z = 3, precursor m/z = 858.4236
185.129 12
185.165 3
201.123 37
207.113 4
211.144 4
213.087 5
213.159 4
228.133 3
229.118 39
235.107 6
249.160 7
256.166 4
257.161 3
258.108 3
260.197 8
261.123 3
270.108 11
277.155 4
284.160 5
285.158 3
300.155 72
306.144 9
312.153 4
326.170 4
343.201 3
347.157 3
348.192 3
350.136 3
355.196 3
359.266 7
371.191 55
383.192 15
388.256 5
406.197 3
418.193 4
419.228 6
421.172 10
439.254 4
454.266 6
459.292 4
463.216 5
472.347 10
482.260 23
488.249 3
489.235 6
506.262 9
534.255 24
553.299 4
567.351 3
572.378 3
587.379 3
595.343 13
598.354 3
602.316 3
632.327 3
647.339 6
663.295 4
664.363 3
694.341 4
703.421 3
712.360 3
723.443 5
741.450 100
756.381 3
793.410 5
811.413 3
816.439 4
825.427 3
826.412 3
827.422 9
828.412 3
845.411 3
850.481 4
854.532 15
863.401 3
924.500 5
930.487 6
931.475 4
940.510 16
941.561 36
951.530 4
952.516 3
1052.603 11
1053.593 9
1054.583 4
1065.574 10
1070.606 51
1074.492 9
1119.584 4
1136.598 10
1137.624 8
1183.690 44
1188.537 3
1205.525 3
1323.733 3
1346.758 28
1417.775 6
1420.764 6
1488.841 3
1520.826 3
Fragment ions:
| m/z | ion |
|---|---|
| 632.327 | y6 |
| 816.439 | y8 +AL |
| 930.487 | y9 +N |
| 1074.492 | b9 |
| 1205.525 | b10 +M |
Best hit: QRPDFDSLDMPDLINALVEAGEK - 0.60
Measured neutral mass: 2572.249 Da
Apparently also in the isolation window: ALADKVDNLIVGGGIANTFMLAAGLK/3 at m/z 858.14, with b2 185.129, b3 256.166, y2 260.197, b4 371.191, y4 388.256, y5 459.292, y6 572.378, b6 598.354, y7 703.421, b8 827.422, y8 850.481, b9 940.510, y9 951.530, b10 1053.593, y10 1065.574, b14 1323.733, y15 1420.764

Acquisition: Origin (species): Cupriavidus metallidurans CH34. Conditions of this sample: medium: Tris-buffered mineral salt medium with sodium gluconate. Peptides were produced with trypsin as the protease. Acquired on Orbitrap Exploris 480 with HCD.